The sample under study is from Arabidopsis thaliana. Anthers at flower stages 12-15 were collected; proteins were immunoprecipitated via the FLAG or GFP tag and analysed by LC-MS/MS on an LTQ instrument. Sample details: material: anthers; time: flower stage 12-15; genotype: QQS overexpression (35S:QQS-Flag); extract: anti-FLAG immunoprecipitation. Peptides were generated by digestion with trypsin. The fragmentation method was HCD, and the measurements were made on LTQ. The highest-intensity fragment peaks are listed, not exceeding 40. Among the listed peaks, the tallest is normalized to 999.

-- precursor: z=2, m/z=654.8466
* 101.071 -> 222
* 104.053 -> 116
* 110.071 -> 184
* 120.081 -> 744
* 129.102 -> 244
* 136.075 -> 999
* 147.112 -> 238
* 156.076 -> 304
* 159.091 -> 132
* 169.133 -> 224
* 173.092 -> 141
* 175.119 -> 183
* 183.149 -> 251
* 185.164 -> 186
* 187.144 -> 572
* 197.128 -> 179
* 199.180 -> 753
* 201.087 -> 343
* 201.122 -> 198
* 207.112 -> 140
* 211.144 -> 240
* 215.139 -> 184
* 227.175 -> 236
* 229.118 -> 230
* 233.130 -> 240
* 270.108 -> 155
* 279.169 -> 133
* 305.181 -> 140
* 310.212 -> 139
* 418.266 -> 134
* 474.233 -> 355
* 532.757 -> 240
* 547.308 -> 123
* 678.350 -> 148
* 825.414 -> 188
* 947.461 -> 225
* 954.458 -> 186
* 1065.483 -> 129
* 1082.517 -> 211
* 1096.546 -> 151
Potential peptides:
* IIQEFMELGTK (99%)
Mods: none
Molecular formula: C59H97N13O18S
Monoisotopic mass: 1307.6795 Da
Precursor error: -0.7 ppm
Share of listed intensity explained: 40%
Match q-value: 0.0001
Peak labels: 147.112 (y1 +K) | 305.181 (y3 +GT) | 418.266 (y4 +L) | 547.308 (y5 +E) | 678.350 (y6 +M) | 825.414 (y7 +F) | 954.458 (y8 +E) | 1082.517 (y9 +Q) | 227.175 (b2 +II) | 129.102 (y1-H2O) | 1065.483 (y9-NH3) | 532.757 (y9-H2O++) | 199.180 (a2) | 101.071 (imm Q) | 104.053 (imm M) | 120.081 (imm F)